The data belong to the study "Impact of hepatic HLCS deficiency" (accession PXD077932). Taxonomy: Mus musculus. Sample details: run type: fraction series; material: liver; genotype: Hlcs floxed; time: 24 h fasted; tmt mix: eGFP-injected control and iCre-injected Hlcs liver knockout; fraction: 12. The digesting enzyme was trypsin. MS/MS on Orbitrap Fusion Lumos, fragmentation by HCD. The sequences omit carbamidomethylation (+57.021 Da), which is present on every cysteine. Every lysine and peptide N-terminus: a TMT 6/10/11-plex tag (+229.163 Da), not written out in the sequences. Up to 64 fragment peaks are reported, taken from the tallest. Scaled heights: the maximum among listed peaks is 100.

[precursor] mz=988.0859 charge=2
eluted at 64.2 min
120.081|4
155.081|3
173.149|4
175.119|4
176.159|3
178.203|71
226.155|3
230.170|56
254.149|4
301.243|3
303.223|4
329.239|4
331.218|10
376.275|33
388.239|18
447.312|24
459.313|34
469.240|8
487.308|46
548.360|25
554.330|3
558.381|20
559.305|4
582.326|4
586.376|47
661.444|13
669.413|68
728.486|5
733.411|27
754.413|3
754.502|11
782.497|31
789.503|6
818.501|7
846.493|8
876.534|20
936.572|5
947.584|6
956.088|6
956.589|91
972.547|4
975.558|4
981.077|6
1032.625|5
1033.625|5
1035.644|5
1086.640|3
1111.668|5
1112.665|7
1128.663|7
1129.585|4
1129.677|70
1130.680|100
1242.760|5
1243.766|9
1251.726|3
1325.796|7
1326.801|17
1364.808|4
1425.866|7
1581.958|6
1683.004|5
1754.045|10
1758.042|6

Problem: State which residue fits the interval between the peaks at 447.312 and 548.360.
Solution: Delta = 101.048; match: threonine (T) (residue mass 101.048).

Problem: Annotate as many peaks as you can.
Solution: y1 +K (376.275), y2 +A (447.312), y3 +T (548.360), y4 +L (661.444), y5 +Q (789.503), y6 +S (876.534), y8 +GV (1032.625), y9 +P (1129.677), y10 +I (1242.760), b1 +T (331.218), b2 +G (388.239), b3 +V (487.308), b4 +V (586.376), b5 +M(ox) (733.411), b6 +I (846.493), y9-H2O (1111.668), y11-CH4SO (1325.796), b5-CH4SO (669.413), b6-CH4SO (782.497), b8-CH4SO (936.572), b9-CH4SO (1035.644), a1 (303.223), a3 (459.313), a4 (558.381), a6 (818.501), precursor-CH4SO^2+ (956.088), int PGV (254.149), int PGVSQ (469.240), int PGVSQL (582.326), tag ion (230.170), y8 isotope (1033.625)

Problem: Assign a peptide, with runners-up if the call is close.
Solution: TGVVM(ox)IPGVSQLTAK (very high)

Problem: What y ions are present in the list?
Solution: y1, y2, y3, y4, y5, y6, y8, y9 and y10.

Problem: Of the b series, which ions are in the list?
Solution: b1, b2, b3, b4, b5 and b6.